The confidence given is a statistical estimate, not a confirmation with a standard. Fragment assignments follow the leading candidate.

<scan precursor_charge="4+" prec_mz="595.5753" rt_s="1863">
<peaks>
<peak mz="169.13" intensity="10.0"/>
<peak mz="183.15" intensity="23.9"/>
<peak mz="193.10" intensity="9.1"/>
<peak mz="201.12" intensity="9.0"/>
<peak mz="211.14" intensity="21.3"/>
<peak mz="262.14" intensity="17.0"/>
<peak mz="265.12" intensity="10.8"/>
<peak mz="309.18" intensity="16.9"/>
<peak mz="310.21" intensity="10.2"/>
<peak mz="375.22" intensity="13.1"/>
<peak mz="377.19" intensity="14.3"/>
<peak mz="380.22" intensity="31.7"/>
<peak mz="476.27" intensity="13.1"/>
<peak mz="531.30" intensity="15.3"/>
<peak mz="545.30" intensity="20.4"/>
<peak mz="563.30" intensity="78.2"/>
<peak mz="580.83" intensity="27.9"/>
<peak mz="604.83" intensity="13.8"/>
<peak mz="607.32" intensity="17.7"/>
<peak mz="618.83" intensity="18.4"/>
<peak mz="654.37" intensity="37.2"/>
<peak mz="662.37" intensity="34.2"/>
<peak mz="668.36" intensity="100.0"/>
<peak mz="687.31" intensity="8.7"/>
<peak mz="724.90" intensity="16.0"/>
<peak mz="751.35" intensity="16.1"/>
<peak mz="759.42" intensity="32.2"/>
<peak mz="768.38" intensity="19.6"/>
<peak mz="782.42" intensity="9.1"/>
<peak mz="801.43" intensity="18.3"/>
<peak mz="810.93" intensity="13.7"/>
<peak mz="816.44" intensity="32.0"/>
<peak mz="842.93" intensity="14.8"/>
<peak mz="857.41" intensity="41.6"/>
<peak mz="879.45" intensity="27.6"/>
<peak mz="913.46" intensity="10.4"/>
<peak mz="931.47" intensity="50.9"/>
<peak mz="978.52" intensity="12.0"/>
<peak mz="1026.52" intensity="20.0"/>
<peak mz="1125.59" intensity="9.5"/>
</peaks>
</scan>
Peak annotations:
183.15	internal PI-CO
193.10	a2
211.14	internal PI
262.14	y2
310.21	internal PIV
375.22	y3
377.19	b3
380.22	y7^2
476.27	y4
545.30	b10^2
563.30	y5
662.37	y6
668.36	b12^2
724.90	b13^2
751.35	b7
759.42	y7
782.42	b14^2
810.93	b15^2
816.44	y8
879.45	b8
913.46	y9-H2O
931.47	y9
Candidate: YGRPGGYKPIVFIN[Deamidated]GPVSTLDK
Certainty: 0.98
Elemental formula: C111H171N27O31
Calculated mass: 2378.2634 Da
Mass error: +3.6 ppm
Backbone bonds with an ion: 13 of 21
Source protein: alpha,alpha-trehalose-phosphate synthase (UDP-forming) (AT9943_LOCUS7066, A0A7G2EA07)
Protein positions: 395-416
Species: Arabidopsis thaliana
Neutral mass: 2378.272 Da

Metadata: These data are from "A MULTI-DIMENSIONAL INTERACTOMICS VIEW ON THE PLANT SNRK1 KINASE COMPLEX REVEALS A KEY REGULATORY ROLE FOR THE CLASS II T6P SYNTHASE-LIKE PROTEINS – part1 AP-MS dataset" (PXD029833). The biological material was derived from Arabidopsis thaliana. The proteins had been digested by trypsin.